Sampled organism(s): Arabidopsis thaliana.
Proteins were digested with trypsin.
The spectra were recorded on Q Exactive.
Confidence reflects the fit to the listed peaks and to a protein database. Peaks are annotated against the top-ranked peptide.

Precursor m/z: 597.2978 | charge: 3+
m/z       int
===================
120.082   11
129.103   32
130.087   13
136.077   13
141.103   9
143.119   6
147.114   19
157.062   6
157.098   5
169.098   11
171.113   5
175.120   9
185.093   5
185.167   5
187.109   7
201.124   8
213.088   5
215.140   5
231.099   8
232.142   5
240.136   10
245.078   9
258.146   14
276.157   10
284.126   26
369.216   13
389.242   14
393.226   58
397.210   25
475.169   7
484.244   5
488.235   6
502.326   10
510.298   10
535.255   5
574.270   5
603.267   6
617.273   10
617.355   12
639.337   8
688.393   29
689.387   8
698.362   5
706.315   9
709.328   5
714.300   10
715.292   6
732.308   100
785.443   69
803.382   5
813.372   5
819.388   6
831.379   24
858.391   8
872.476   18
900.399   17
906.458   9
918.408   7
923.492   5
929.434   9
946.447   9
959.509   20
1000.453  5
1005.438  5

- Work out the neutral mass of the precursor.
  Take the m/z, subtract 1.00728, multiply what remains by 3, and you get 1788.872 Da.

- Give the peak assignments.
  y1 +K at 147.114; y2 +E at 276.157; y3 +I at 389.242; y4 +I at 502.326; y5 +D at 617.355; y6 +A at 688.393; y7 +P at 785.443; y7^2 at 393.226; y8 +S at 872.476; y9 +S at 959.509; b2 +KE at 258.146; b4 +TE at 488.235; b6 +ED at 732.308; b7 +V at 831.379; b8 +S at 918.408; b9 +S at 1005.438; y1-H2O at 129.103; y1-NH3 at 130.087; b2-H2O at 240.136; b6-H2O at 714.300; b7-H2O at 813.372; b8-H2O at 900.399; a7 at 803.382; internal PA-CO at 141.103; internal SP-CO at 157.098; internal PA at 169.098; internal SP at 185.093; internal VS at 187.109; internal ET-H2O at 213.088; internal ET at 231.099; internal ED at 245.078; internal PAD at 284.126; internal PADI at 397.210; internal TEED at 475.169; internal PADII at 510.298; internal PADIIE at 639.337

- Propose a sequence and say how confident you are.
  {"KETEEDVSSPADIIEK": "99%"}